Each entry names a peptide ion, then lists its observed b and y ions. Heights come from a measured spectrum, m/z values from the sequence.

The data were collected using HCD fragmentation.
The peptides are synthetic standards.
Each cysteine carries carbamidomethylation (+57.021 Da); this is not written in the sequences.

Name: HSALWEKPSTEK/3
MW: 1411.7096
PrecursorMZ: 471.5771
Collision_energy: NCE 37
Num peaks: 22
147.113 32 y1
225.098 55 b2
276.155 13 y2
281.148 13 y5^2+
296.135 50 b3
298.153 3 b5^2+
345.195 3 y6^2+
377.203 24 y3
409.219 66 b4
464.235 32 y4
475.248 2 b8^2+
502.756 4 y8^2+
559.298 3 y9^2+
561.288 100 y5
569.288 1 b10^2+
595.299 19 b5
638.333 1 y11^2+
689.383 14 y6
724.341 17 b6
818.425 8 y7
852.436 1 b7
1004.505 5 y8

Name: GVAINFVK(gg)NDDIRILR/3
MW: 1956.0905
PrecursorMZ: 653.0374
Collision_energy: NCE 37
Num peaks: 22
157.097 53 b2
175.119 31 y1
228.134 64 b3
288.203 7 y2
335.740 40 y5^2+
341.218 3 b4
393.253 11 y6^2+
401.287 10 y3
450.767 2 y7^2+
507.788 12 y8^2+
557.388 1 y4
628.857 33 y9^2+
670.472 32 y5
678.391 37 y10^2+
751.926 48 y11^2+
785.499 11 y6
808.947 100 y12^2+
865.489 20 y13^2+
900.526 4 y7
901.008 27 y14^2+
1014.569 5 y8
1256.707 3 y9

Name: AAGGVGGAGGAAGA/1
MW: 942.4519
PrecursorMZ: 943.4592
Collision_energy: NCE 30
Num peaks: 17
200.103 12 b3
257.124 92 b4
346.172 13 y5
356.193 43 b5
403.194 28 y6
413.214 14 b6
470.236 68 b7
474.231 34 y7
531.252 42 y8
541.273 79 b8
588.274 83 y9
598.294 30 b9
655.316 83 b10
726.353 100 b11
744.363 14 y11
797.390 63 b12
801.385 38 y12

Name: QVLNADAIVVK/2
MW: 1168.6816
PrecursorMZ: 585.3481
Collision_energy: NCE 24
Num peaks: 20
147.113 30 y1
228.134 98 b2
246.181 32 y2
341.218 18 b3
345.250 30 y3
415.243 13 y8^2+
455.261 4 b4
458.334 11 y4
471.785 42 y9^2+
521.319 2 y10^2+
526.298 3 b5
529.371 25 y5
641.325 1 b6
644.398 49 y6
715.435 55 y7
825.446 3 b8
829.478 76 y8
924.515 2 b9
942.562 100 y9
1041.630 6 y10

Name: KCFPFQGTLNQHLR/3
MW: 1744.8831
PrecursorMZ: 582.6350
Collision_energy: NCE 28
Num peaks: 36
175.119 28 y1
213.135 7 y3^2+
267.131 3 b4^2+
288.203 24 y2
289.133 24 b2
334.185 17 y5^2+
340.665 7 b5^2+
390.727 21 y6^2+
404.694 14 b6^2+
425.262 38 y3
433.205 14 b7^2+
436.201 45 b3
441.251 14 y7^2+
469.762 21 y8^2+
483.729 14 b8^2+
533.254 24 b4
533.791 10 y9^2+
540.271 7 b9^2+
553.320 31 y4
607.325 10 y10^2+
655.852 100 y11^2+
661.322 7 b11^2+
667.363 93 y5
680.323 41 b5
729.386 62 y12^2+
780.448 41 y6
786.393 7 b13^2+
808.381 10 b6
809.401 55 y13^2+
865.403 10 b7
881.495 17 y7
938.517 66 y8
966.450 17 b8
1066.575 14 y9
1079.534 7 b9
1310.696 7 y11

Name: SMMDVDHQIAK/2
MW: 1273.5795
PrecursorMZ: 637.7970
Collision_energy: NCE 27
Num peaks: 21
147.113 23 y1
218.150 29 y2
219.080 64 b2
331.234 9 y3
350.120 7 b3
405.727 5 y7^2+
459.293 11 y4
463.241 16 y8^2+
465.147 23 b4
528.761 100 y9^2+
564.216 4 b5
594.281 27 y10^2+
596.352 30 y5
679.243 4 b6
711.378 50 y6
810.447 34 y7
816.302 7 b7
925.474 80 y8
944.360 20 b8
1056.514 93 y9
1128.481 25 b10

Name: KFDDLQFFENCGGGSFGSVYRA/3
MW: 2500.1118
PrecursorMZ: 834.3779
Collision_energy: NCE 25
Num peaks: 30
246.156 20 y2
391.198 11 b3
400.208 6 y7^2+
409.219 45 y3
447.721 8 b7^2+
506.225 6 b4
508.288 16 y4
585.777 9 b9^2+
595.320 30 y5
609.272 16 y12^2+
619.309 23 b5
652.341 100 y6
666.294 12 y13^2+
722.814 27 b11^2+
730.815 12 y14^2+
747.367 64 b6
779.835 11 b13^2+
799.410 64 y7
804.349 17 y15^2+
851.862 8 b15^2+
877.883 19 y16^2+
886.442 28 y8
894.436 62 b7
943.463 39 y9
1000.485 47 y10
1041.504 44 b8
1057.506 83 y11
1170.547 23 b9
1217.537 16 y12
1284.589 14 b10

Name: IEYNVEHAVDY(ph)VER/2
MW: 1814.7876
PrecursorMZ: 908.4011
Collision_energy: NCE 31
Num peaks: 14
175.119 39 y1
243.134 44 b2
520.240 12 b4
534.729 16 y8^2+
646.260 32 y4
648.785 12 y10^2+
705.806 18 y11^2+
761.287 13 y5
787.338 91 y12^2+
860.355 47 y6
931.392 100 y7
956.447 15 b8
1068.451 96 y8
1197.494 37 y9

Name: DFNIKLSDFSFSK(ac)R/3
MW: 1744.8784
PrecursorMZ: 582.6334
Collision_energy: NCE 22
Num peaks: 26
175.119 3 y1
216.632 2 y3^2+
263.103 22 b2
290.166 32 y4^2+
333.682 25 y5^2+
345.224 9 y2
377.146 12 b3
407.216 18 y6^2+
432.257 75 y3
467.237 9 b8^2+
490.230 8 b4
540.772 11 b9^2+
579.325 89 y4
584.288 18 b10^2+
628.835 25 y10^2+
666.357 77 y5
685.377 25 y11^2+
731.409 4 b6
742.399 100 y12^2+
813.425 8 y6
818.441 8 b7
928.452 2 y7
933.468 50 b8
1015.484 2 y8
1080.536 21 b9
1167.568 18 b10

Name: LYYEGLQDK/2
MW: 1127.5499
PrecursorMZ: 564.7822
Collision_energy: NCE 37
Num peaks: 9
147.113 16 y1
262.140 48 y2
277.155 52 b2
390.198 48 y3
503.282 20 y4
560.304 100 y5
689.346 52 y6
852.410 88 y7
1015.473 20 y8

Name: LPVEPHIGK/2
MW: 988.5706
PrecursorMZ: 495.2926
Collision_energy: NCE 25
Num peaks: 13
204.134 4 y2
211.144 8 b2
310.213 2 b3
317.218 3 y3
390.224 2 y7^2+
438.751 100 y8^2+
439.255 36 b4
551.330 12 y5
673.367 2 b6
680.373 6 y6
779.441 13 y7
786.451 2 b7
876.494 6 y8

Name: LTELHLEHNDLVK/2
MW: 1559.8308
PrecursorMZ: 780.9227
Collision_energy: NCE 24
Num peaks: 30
147.113 23 y1
215.139 6 b2
246.181 20 y2
344.182 18 b3
359.265 19 y3
457.266 9 b4
474.292 6 y4
544.280 3 b9^2+
552.793 48 y9^2+
588.335 15 y5
594.325 32 b5
601.794 58 b10^2+
609.336 40 y10^2+
658.336 100 b11^2+
673.857 27 y11^2+
707.409 28 b6
707.870 71 b12^2+
724.381 27 y12^2+
725.394 27 y6
836.451 24 b7
854.437 38 y7
967.521 41 y8
973.510 11 b8
1087.553 5 b9
1104.580 46 y9
1202.580 26 b10
1217.664 7 y10
1315.664 23 b11
1346.706 5 y11
1414.733 30 b12